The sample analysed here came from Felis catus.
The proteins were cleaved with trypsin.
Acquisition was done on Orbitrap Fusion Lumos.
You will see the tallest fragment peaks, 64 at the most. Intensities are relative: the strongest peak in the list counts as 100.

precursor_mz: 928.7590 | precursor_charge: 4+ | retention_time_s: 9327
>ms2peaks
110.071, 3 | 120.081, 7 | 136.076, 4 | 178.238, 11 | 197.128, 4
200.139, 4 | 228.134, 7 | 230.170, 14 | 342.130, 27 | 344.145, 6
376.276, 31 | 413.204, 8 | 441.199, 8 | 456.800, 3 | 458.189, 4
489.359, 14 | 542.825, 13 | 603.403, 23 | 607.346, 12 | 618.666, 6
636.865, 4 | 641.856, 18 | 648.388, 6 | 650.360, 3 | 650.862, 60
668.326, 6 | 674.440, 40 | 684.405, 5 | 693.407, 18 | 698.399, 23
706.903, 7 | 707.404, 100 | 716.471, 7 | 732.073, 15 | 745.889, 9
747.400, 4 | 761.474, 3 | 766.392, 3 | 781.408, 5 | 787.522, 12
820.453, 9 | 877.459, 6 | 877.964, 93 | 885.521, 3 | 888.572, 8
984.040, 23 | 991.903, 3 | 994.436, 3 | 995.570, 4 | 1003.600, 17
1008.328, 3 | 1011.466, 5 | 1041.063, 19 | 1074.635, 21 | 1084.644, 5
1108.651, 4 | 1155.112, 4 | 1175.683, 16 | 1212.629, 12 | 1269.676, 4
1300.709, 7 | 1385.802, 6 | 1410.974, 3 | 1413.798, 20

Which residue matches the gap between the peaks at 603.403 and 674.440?
Delta = 71.037; match: alanine (A) (residue mass 71.037).

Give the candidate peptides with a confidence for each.
  [TMT6plex]-K[TMT6plex]EPVGDESIPEDVLNLDDLTADTLANLK[TMT6plex]	0.99

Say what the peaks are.
mz,ion
197.128,int(PV)
200.139,int(LN-CO)
228.134,int(LN)
230.170,cleaved tag
342.130,int(PED)
344.145,int(EDV)
376.276,y1
441.199,int(PEDV)
456.800,b4++
458.189,int(NLDD)
489.359,y2
542.825,b6++
603.403,y3
607.346,b7++
641.856,b8-H2O++
650.862,b8++
668.326,int(PEDVLN)
674.440,y4
698.399,b9-H2O++
707.404,b9++
716.471,b2
787.522,y5
820.453,b11++
877.964,b12++
888.572,y6
984.040,b14++
1003.600,y7
1041.063,b15++
1074.635,y8
1084.644,b6
1155.112,b17++
1175.683,y9
1212.629,b18++
1300.709,b8
1385.802,a9
1413.798,b9

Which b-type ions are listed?
b2, b4, b6, b7, b8, b9, b11, b12, b14, b15, b17 and b18.